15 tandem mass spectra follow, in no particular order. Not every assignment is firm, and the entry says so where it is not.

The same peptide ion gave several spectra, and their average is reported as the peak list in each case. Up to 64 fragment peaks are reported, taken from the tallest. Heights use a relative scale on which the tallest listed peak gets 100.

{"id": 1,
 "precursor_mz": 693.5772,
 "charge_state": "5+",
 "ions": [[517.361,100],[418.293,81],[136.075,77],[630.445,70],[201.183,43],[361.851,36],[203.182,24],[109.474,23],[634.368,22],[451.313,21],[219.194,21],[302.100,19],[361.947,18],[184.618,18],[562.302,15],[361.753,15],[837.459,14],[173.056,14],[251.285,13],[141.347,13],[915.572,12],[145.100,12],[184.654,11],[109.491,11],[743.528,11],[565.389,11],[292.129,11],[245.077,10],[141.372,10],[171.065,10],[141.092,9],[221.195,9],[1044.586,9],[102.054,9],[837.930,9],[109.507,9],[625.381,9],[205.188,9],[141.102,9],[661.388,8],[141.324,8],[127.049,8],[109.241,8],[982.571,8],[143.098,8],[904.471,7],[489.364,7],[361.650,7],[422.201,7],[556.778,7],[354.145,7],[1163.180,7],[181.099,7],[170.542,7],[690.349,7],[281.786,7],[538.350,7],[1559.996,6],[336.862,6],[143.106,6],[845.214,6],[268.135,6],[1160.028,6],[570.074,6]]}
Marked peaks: immonium E 102.054; immonium Y 136.075; GD internal 173.056; DE internal 245.077; YQ internal 292.129; GDE internal 302.100; b1 418.293; y1 451.313; a2 489.364; b2 517.361; y2 538.350; y3 625.381; b3 630.445; y8++ 634.368; b4 743.528; y11++ 837.930; b6 915.572; y6 982.571
Candidate: [+304.2054]-LVLLGDEVYQQNIYQ[+0.9840]DERPFISSK[+304.2054] - very low; [+304.2054]-LVLLGDEVYQQN[+0.9840]IYQDERPFISSK[+304.2054] - very low; [+304.2054]-LVLLGDEVYQ[+0.9840]QNIYQDERPFISSK[+304.2054] - very low; [+304.2054]-LVLLGDEVYQQ[+0.9840]NIYQDERPFISSK[+304.2054] - very low

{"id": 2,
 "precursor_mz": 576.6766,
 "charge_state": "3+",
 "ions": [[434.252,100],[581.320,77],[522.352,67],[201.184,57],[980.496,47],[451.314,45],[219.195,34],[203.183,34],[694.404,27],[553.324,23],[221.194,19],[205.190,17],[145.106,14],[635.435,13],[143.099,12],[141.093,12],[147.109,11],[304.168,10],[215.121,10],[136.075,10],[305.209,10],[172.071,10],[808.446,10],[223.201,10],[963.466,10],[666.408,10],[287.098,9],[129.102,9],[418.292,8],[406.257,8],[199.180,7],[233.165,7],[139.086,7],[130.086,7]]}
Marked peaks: NG internal 172.071; NGD internal 287.098; whole tag 305.209; a1 406.257; b1 434.252; y1 451.314; y2 522.352; a2 553.324; b2 581.320; y3 635.435; a3 666.408; b3 694.404; b4 808.446; b6-NH3 963.466; b6 980.496
Candidate: [+304.2054]-EFLNGDLIAK[+304.2054] - high
Share of listed intensity explained: 61% | Protein: Photosystem I reaction center subunit III, chloroplastic (PSAF, Q9SHE8) | Protein positions: 210-219 | Residues the ladder does not order: G5-D6

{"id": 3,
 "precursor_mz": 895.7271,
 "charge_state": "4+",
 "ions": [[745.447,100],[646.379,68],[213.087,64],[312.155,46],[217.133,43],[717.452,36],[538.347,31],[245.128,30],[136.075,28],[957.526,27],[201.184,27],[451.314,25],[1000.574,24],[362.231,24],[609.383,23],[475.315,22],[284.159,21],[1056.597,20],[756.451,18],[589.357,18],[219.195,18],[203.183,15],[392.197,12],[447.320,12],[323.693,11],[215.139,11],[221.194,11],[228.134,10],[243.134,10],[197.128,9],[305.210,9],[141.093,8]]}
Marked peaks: immonium Y 136.075; VP internal 197.128; PD internal 213.087; TI internal 215.139; PF-CO internal 217.133; LN internal 228.134; IE internal 243.134; PF internal 245.128; whole tag 305.210; VPD internal 312.155; b1 362.231; PFF internal 392.197; a2 447.320; y1 451.314; b2 475.315; y2 538.347; b3 589.357; y3 609.383; b4 646.379; a5 717.452; b5 745.447; y4 756.451; b7 957.526; y6 1000.574; b8 1056.597
Candidate: [+304.2054]-GLNGVPDVIEC[+57.0215]SYVQSTITELPFFASK[+304.2054] - fairly high
Share of listed intensity explained: 87% | Protein: Malate dehydrogenase 1, mitochondrial (At1g53240, Q9ZP06) | Protein positions: 270-296 | Residues the ladder does not order: P6-D7, I9-L21, P22-F23

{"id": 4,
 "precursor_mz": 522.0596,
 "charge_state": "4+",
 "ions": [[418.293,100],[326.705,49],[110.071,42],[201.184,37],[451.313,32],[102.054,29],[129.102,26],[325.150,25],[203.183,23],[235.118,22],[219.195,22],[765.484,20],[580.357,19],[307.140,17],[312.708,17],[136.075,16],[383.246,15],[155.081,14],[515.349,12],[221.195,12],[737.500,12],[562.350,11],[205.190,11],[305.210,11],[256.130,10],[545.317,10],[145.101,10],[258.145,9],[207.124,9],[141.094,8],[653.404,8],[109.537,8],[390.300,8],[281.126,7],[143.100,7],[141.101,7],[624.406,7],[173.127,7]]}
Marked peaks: immonium E 102.054; immonium H 110.071; PG internal 155.081; PH-CO internal 207.124; PH internal 235.118; PGT internal 256.130; whole tag 305.210; b3++ 326.705; b4++ 383.246; a1 390.300; b1 418.293; y1 451.313; b2 515.349; b8-H2O++ 545.317; y2-H2O 562.350; y2 580.357; a3 624.406; a4 737.500; b4 765.484
Candidate: [+304.2054]-LPHLPGTSIEGVEK[+304.2054] - fairly high
Share of listed intensity explained: 61% | Protein: Transketolase-1, chloroplastic (TKL-1, Q8RWV0) | Protein positions: 601-614 | Residues the ladder does not order: P5-V12

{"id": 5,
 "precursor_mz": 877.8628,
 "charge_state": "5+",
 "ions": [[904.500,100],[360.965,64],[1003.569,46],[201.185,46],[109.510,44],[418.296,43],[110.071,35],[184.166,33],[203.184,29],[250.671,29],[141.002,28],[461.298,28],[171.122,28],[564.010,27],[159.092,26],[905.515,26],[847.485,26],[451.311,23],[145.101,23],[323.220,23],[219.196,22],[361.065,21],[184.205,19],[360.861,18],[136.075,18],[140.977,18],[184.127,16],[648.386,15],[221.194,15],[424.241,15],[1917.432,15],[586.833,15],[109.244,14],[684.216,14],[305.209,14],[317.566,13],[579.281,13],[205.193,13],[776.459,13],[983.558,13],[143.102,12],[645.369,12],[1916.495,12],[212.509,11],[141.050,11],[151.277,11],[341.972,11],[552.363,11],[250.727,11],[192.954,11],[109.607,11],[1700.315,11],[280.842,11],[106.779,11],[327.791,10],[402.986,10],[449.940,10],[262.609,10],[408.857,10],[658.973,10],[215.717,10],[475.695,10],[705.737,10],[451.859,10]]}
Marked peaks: immonium H 110.071; immonium Y 136.075; immonium W 159.092; whole tag 305.209; b1 418.296; y1 451.311; y2 552.363; b3 648.386; b5 847.485; b6 904.500; b6 M+1 905.515; b7 1003.569; b30++ 1917.432
Candidate: [+304.2054]-ITEQAGVVLTLDPK[+304.2054]PIEGDWN[+0.9840]GAGC[+57.0215]HTNYSTK[+304.2054] - medium; [+304.2054]-ITEQAGVVLTLDPK[+304.2054]PIEGDWNGAGC[+57.0215]HTN[+0.9840]YSTK[+304.2054] - very low
Protein: Glutamine synthetase, chloroplastic/mitochondrial (GLN2, Q43127) | Protein positions: 282-313

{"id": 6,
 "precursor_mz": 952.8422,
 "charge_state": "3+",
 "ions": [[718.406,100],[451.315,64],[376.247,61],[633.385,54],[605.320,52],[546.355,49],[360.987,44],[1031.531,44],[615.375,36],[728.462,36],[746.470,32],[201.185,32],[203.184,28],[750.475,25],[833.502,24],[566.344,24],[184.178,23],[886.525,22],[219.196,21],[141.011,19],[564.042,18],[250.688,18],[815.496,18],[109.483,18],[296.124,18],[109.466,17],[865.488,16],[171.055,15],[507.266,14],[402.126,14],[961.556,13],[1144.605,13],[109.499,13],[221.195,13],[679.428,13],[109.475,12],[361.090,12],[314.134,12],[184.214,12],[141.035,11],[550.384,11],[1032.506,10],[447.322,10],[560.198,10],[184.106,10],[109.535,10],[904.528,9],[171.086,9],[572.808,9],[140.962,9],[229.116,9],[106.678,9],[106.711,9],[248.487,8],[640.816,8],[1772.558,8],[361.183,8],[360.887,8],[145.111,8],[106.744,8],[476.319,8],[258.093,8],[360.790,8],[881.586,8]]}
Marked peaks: b1 376.247; a2 447.322; y1 451.315; b3 546.355; y2 566.344; b4-H2O 615.375; b4 633.385; y3 679.428; b5-H2O 728.462; b5 746.470; y4 750.475; b6-H2O 815.496; b6 833.502; y5 865.488; b7-H2O 886.525; b7 904.528; b8 961.556
Candidate: [+304.2054]-AVASISAGN[+0.9840]DDLIGSMIADAIDK[+304.2054] - high
Share of listed intensity explained: 39% | Protein: Chaperonin 60 subunit alpha 1, chloroplastic (CPN60A1, P21238) | Protein positions: 190-212 | Residues the ladder does not order: V2-A3, N9-A18

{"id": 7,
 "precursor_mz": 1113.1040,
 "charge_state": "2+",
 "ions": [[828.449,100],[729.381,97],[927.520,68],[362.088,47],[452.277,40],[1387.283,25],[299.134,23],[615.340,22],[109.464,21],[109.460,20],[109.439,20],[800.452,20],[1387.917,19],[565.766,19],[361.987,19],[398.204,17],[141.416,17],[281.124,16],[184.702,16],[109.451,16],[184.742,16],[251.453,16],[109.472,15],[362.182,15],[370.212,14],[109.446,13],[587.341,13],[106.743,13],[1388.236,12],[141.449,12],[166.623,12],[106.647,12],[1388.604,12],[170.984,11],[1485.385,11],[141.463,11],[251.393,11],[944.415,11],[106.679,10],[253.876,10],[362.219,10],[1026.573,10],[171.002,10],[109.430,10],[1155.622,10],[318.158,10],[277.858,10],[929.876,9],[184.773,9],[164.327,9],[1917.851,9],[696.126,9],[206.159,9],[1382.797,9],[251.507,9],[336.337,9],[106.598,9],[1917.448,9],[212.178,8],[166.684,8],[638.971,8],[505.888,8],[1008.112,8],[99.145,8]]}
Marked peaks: PSN-H2O internal 281.124; PSN internal 299.134; PSNV internal 398.204; b1 452.277; a2 587.341; b2 615.340; b3 729.381; a4 800.452; b4 828.449; b5 927.520; b7 1155.622
Candidate: [+304.2054]-FYNVVVEELPSNVADLL - fairly high
Share of listed intensity explained: 38% | Residues the ladder does not order: V6-E7, E8-L17

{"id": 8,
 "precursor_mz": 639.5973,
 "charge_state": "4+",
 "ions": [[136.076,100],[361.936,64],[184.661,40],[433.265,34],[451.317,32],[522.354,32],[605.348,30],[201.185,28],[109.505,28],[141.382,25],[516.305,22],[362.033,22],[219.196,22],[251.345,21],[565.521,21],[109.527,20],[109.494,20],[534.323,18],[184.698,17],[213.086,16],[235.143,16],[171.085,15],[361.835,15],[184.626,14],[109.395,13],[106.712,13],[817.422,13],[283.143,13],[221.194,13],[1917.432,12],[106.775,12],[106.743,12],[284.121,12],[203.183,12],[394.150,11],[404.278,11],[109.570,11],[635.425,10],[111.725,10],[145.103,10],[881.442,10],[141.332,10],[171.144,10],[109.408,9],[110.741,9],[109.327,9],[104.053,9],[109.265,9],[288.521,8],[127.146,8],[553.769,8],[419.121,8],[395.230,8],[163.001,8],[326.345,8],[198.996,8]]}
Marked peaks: immonium M 104.053; immonium Y 136.076; APD internal 284.121; b1 433.265; y1 451.317; b2-H2O 516.305; y2 522.354; b2 534.323; b3 605.348; y3 635.425; b5 817.422
Candidate: [+304.2054]-QTAPDATYVYFMDLLAK[+304.2054] - fairly high
Share of listed intensity explained: 31% | Protein: 26S proteasome non-ATPase regulatory subunit 8 homolog A (RPN12A, Q9SGW3) | Protein positions: 165-181 | Residues the ladder does not order: P4-D5, A6-L14

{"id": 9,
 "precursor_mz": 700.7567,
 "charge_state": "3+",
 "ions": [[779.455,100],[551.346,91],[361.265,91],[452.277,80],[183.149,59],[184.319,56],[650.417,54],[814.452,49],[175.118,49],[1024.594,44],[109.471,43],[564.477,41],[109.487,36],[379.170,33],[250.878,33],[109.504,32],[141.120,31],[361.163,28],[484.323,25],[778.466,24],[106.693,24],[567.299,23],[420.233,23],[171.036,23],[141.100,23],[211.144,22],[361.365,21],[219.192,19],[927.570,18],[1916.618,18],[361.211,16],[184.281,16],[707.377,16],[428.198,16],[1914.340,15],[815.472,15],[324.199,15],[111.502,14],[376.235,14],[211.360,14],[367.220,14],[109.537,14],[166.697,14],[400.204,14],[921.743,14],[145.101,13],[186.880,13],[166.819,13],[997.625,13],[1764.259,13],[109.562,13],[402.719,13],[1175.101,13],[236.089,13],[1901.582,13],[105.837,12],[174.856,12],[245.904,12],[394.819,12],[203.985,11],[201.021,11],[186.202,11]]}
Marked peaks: y1 175.118; PLGC[+57.0215] internal 428.198; b1 452.277; y4 484.323; b2 551.346; b3 650.417; b4 779.455; y7 814.452; y9 1024.594
Candidate: [+304.2054]-FVVQ[+0.9840]LLAPLGC[+57.0215]LPIVR - high
Share of listed intensity explained: 31% | Protein: GDSL esterase/lipase ESM1 (ESM1, Q9LJG3) | Protein positions: 205-220 | Residues the ladder does not order: L5-A7, P8-L9, G10-L12, P13-V15

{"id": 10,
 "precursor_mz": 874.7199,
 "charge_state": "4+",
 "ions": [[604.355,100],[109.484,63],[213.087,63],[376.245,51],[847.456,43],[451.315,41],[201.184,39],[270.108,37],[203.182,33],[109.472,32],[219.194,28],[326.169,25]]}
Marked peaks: PD internal 213.087; GPD internal 270.108; PDL internal 326.169; b1 376.245; y1 451.315; b3 604.355; b5 847.456
Candidate: [+304.2054]-ALDWGPGGGPDLIVDDGGDATLLIHEGVK[+304.2054] - low

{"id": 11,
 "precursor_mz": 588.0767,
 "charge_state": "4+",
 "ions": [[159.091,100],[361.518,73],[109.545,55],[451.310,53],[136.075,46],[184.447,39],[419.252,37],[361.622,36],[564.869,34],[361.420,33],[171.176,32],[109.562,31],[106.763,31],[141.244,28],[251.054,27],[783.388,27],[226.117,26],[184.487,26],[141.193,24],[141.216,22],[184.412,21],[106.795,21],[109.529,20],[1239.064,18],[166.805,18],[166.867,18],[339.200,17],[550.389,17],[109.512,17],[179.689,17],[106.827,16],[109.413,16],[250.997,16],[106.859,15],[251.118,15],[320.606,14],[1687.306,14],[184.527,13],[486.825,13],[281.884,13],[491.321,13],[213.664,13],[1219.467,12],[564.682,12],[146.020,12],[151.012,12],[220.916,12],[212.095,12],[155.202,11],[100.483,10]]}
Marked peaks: immonium Y 136.075; immonium W 159.091; PQI internal 339.200; b1 419.252; y1 451.310; y2 550.389; b4 783.388
Candidate: [+304.2054]-NYSNWPTFPQIFVK[+304.2054] - fairly high
Share of listed intensity explained: 24% | Protein: Bifunctional monothiol glutaredoxin-S16, chloroplastic (GRXS16, Q8H7F6) | Protein positions: 256-269 | Residues the ladder does not order: Y2-N4, W5-F12

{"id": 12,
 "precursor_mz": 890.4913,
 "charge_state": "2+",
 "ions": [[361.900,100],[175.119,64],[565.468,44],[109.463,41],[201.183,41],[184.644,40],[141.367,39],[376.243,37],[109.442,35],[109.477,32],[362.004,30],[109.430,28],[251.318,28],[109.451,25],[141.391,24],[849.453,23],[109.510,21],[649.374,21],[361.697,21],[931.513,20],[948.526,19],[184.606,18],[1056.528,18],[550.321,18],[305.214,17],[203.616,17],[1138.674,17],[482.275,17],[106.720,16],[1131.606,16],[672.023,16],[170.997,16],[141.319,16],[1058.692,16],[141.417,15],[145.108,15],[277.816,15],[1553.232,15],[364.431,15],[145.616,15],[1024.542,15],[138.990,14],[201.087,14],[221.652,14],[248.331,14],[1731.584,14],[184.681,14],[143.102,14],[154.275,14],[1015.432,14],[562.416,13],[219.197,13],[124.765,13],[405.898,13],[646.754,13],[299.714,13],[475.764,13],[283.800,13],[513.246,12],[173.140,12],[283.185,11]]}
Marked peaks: y1 175.119; whole tag 305.214; b1 376.243; b3 550.321; b4 649.374; b6 849.453; y8 931.513; b7 948.526; y10 1131.606
Candidate: [+304.2054]-ASSVAQ[+0.9840]VVTSLQER - fairly high
Share of listed intensity explained: 18% | Protein: ATP synthase subunit alpha, chloroplastic (atpA, P56757) | Protein positions: 203-216 | Residues the ladder does not order: A5-Q6, V8-E13

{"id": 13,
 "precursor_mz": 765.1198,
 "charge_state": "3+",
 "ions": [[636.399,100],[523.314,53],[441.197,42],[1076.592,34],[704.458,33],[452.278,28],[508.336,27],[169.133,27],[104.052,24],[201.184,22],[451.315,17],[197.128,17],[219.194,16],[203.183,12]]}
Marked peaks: immonium M 104.052; PV-CO internal 169.133; PV internal 197.128; PVED internal 441.197; y1 451.315; b1 452.278; y2 508.336; b2 523.314; b3 636.399; y4 704.458; b7 1076.592
Candidate: [+304.2054]-FALPVEDMVLGLPVGK[+304.2054] - fairly high
Share of listed intensity explained: 89% | Protein: Nitrate reductase [NADH] 2 (NIA2, P11035) | Protein positions: 682-697 | Residues the ladder does not order: P4-D7, M8-L12, P13-V14

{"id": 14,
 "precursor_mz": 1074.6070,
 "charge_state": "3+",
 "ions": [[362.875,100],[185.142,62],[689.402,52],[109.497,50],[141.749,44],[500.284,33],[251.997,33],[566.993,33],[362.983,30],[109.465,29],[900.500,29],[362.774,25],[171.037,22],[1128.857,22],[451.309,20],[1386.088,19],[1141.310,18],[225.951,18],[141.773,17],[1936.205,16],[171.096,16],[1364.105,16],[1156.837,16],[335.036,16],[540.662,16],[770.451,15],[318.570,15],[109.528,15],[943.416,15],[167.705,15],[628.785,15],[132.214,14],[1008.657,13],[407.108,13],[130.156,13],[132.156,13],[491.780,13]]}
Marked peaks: y1 451.309; b4 689.402; b6 900.500
Candidate: [+304.2054]-VGLDPNVLVEVVSQGAINAPMYSLK[+304.2054] - low

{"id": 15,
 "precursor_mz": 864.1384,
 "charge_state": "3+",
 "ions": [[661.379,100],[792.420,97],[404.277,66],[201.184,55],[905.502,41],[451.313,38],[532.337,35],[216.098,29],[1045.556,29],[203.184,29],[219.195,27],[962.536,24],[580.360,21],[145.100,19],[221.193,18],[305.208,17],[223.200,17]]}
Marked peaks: NT internal 216.098; whole tag 305.208; b1 404.277; y1 451.313; b2 532.337; y2 580.360; b3 661.379; b4 792.420; b5 905.502; b6 962.536; b7-H2O 1045.556
Candidate: [+304.2054]-VQEMIGTVNTSGALSAFEK[+304.2054] - fairly high
Share of listed intensity explained: 75% | Protein: Membrane-associated protein VIPP1, chloroplastic (VIPP1, O80796) | Protein positions: 223-241 | Residues the ladder does not order: T7-F17

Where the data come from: organism=Arabidopsis thaliana. Note that fragmentation was by HCD.